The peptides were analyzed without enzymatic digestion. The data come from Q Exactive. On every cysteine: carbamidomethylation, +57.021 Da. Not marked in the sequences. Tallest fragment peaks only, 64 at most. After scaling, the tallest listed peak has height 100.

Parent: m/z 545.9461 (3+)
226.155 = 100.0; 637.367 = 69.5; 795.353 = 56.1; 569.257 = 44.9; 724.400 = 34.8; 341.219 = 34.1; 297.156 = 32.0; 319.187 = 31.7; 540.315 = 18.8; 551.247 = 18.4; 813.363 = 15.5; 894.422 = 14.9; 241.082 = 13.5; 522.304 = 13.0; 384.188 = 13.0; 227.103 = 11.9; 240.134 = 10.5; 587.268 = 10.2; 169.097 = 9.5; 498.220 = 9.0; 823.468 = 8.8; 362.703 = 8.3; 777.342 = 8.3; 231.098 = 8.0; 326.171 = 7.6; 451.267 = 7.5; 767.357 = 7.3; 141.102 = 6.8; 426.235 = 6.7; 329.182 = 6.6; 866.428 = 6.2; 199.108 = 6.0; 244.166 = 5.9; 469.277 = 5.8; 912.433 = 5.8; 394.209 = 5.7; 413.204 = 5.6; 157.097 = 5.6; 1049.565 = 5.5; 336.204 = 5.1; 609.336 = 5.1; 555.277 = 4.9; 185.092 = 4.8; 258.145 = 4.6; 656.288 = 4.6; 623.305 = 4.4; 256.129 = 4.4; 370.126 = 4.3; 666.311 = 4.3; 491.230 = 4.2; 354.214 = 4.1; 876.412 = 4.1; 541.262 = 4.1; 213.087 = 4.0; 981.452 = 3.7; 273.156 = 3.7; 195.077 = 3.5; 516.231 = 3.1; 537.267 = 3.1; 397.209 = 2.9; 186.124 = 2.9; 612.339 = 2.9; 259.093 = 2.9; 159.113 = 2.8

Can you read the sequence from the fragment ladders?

Taking the precursor at m/z 545.9461 with its charge of 3+, we get a neutral mass of 1634.816 Da.

The y ions, taken from the C-terminus, build up from water plus a proton (19.018):
y2 244.166: +225.148 = possibly K + P (order not shown)
y3 341.219: +97.053 = P
y4 469.277: +128.058 = Q
y5 540.315: +71.038 = A
y6 637.367: +97.052 = P
y7 724.400: +87.033 = S
y8 823.468: +99.068 = V
y10 1049.565: +226.097 = possibly E + P (order not shown)
From the last y ion to the whole peptide (MH+): 586.26 = a stretch of undetermined residues

The b series is read from the N-terminus and starts from a proton (1.007):
b2 259.093: +258.086 = possibly E + E
b4 516.231: +257.138 = possibly E + K, or R + T (order not shown)
b5 587.268: +71.037 = A
b7 813.363: +226.095 = possibly E + P (order not shown)
b8 912.433: +99.070 = V

Together the steps give [258.086][257.138]A[226.095]VSPAQP[225.148], with each open stretch written as its mass.

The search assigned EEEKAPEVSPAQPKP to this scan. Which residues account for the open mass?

Gap 258.086 -> EE (258.085)
Gap 257.138 -> EK (257.138)
Gap 226.095 -> PE (226.095)
Gap 225.148 -> KP (225.148)
The whole peptide comes to 1634.815 Da, against 1634.816 measured.

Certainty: almost certain
Peak assignments:
y2-H2O	226.155
y6	637.367
b7-H2O	795.353
b5-H2O	569.257
y7	724.400
y3	341.219
PAQ internal	297.156
y6++	319.187
y5	540.315
b7	813.363
b8-H2O	894.422
b2-H2O	241.082
PAQPK internal	522.304
SPAQ internal	384.188
PE internal	227.103
EK-H2O internal	240.134
b5	587.268
AP internal	169.097
b4-H2O	498.220
y8	823.468
y7++	362.703
a2	231.098
PEV internal	326.171
y4-H2O	451.267
AP-CO internal	141.102
EKAP internal	426.235
EKA internal	329.182
PE-CO internal	199.108
y2	244.166
y4	469.277
b8	912.433
PAQP internal	394.209
PEVS internal	413.204
SP-CO internal	157.097
y10	1049.565
SP internal	185.092
EK internal	258.145
SPA internal	256.129
b3-H2O	370.126
b6-H2O	666.311
b9-H2O++	491.230
QPK internal	354.214
b9-H2O	981.452
b4	516.231
APEV internal	397.209
b2	259.093